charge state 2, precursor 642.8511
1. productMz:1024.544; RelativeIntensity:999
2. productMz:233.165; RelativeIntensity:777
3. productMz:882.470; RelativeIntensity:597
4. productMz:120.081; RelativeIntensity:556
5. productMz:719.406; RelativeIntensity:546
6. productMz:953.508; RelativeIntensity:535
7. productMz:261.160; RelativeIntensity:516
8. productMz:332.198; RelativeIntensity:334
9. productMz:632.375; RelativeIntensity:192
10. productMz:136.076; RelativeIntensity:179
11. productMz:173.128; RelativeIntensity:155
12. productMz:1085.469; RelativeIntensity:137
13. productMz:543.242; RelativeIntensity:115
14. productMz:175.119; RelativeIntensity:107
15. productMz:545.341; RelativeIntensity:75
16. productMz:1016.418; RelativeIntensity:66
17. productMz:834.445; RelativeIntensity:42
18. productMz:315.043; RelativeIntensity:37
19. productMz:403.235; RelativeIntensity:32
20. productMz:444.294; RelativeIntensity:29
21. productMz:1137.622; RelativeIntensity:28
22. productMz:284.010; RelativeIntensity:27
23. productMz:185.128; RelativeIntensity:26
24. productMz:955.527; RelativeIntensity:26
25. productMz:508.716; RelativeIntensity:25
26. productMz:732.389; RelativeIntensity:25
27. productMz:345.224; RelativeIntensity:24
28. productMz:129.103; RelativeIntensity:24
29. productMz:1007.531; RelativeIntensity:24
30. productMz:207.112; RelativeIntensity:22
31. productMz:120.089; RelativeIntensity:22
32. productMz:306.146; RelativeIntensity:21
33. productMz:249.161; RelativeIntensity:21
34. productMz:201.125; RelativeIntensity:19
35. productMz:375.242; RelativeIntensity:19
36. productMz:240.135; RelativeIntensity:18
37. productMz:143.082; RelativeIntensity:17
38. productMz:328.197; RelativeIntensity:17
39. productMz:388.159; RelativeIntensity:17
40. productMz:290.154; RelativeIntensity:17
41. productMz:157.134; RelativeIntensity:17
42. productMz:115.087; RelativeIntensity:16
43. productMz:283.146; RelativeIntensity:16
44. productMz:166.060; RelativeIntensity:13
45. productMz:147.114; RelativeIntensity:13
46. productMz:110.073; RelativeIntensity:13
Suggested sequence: FLAAYSSTVGLR
Reliability: confident, 99%
Lower-ranked matches: none
Modifications: none
Error: +0.2 ppm
Matched intensity: 89%
Cleavages seen: 10 of 11
From protein: Phosphatidylinositol-3,5-bisphosphate 3-phosphatase MTMR14 (MTMR14, Q8NCE2)
Species: Homo sapiens
Precursor neutral mass: 1283.688 Da
Residues whose order the peaks leave open: G10-L11
Explained peaks: 175.119: y1+, 345.224: y3+, 444.294: y4+, 545.341: y5+, 632.375: y6+, 719.406: y7+, 882.470: y8+, 953.508: y9+, 1024.544: y10+, 1137.622: y11+, 261.160: b2+, 332.198: b3+, 403.235: b4+, 328.197: y3-NH3+, 233.165: a2+, 375.242: a4+, 115.087: internal-AA-CO, 143.082: internal-AA, 157.134: internal-LA-CO, 173.128: internal-TV-CO, 185.128: internal-LA, 201.125: internal-TV, 306.146: internal-AAY, 120.081: imm(F), 136.076: imm(Y)

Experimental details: Taxonomy: Homo sapiens. Fragmentation: HCD.